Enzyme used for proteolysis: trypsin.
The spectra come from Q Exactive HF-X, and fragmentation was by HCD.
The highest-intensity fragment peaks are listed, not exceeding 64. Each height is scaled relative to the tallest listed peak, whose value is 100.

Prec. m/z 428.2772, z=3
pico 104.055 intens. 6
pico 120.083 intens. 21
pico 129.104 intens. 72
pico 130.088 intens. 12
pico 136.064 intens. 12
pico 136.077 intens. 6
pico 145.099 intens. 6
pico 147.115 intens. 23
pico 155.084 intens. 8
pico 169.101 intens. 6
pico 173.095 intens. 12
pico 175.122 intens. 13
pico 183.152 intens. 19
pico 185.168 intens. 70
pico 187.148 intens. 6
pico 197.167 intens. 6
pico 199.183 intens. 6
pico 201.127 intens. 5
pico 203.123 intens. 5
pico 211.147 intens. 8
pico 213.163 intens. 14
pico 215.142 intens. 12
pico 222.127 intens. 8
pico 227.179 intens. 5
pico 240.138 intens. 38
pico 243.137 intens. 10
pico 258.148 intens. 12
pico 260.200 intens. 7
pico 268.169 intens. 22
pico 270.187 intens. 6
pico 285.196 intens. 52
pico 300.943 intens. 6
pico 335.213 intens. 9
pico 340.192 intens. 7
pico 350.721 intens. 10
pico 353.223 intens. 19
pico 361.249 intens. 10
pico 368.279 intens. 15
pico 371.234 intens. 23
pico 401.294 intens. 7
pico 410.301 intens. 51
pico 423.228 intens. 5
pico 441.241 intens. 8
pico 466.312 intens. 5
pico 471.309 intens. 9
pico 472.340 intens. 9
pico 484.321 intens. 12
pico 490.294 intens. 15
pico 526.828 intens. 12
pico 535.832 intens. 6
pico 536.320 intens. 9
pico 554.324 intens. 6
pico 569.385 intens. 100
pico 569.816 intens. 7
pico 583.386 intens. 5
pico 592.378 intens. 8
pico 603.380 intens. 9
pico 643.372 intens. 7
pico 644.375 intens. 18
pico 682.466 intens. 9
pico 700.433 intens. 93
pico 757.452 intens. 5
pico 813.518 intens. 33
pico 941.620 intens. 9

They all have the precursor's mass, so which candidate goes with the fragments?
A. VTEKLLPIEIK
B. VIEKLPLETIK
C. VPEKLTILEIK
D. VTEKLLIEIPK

Final answer: B, VIEKLPLETIK. A count of matched b and y ions gives 4 for A, 14 for B, 3 for C and 3 for D.

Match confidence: 99%
Ions assigned:
y1: 147.115
y2: 260.200
y3: 361.249
y4: 490.294
y5: 603.380
y6: 700.433
y6²⁺: 350.721
y7: 813.518
y8: 941.620
y8²⁺: 471.309
y9²⁺: 535.832
y10²⁺: 592.378
b2: 213.163
b5: 583.386
y1-H2O: 129.104
y1-NH3: 130.088
y9-H2O²⁺: 526.828
a2: 185.168
internal PLE: 340.192
internal IEK-H2O: 353.223
internal IEK: 371.234
internal PLET: 441.241
internal IEKL: 484.321
internal PLETI: 554.324